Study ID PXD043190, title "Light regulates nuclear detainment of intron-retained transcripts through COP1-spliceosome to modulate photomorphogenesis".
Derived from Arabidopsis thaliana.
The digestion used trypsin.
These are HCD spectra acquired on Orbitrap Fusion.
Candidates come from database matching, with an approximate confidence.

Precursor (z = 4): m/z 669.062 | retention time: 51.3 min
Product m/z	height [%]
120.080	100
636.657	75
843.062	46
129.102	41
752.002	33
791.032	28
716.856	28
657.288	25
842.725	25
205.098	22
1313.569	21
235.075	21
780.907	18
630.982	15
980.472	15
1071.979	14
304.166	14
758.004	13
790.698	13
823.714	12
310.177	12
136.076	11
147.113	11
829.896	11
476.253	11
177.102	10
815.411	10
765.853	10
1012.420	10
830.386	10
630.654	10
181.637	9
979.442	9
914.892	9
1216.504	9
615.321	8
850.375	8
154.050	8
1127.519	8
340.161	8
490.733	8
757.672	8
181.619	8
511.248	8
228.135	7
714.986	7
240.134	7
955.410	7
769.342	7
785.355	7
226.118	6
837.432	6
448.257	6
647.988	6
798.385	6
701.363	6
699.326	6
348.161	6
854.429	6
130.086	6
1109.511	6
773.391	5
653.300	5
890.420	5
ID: FGVVQGEKEEEKPGFGGEEESNYK
Conf.: 99%
Close rivals: n/a
Monoisotopic mass: 2672.2242 Da | Explained intensity: 55% | Bond coverage: 15 of 23 | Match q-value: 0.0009 | Measured neutral mass: 2672.219 Da | Order taken from the database: G6-K8, E10-K12, G14-F15, G17-E18, S21-N22
Ion assignments:
immonium F 120.080
y1-H2O 129.102
y1-NH3 130.086
immonium Y 136.076
y1 147.113
a2 177.102
b2 205.098
internal VQ 228.135
b3 304.166
y2 310.177
y4 511.248
y12^2+ 657.288
y19^3+ 714.986
y20^3+ 757.672
y20^3+ isotope 758.004
y6 769.342
y21^3+ 790.698
y21^3+ isotope 791.032
y22^3+ 823.714
y23^3+ 842.725
y23^3+ isotope 843.062
y15^2+ 850.375
y16^2+ 914.892
y8 955.410
y9 1012.420
y19^2+ 1071.979
y11 1216.504
y12 1313.569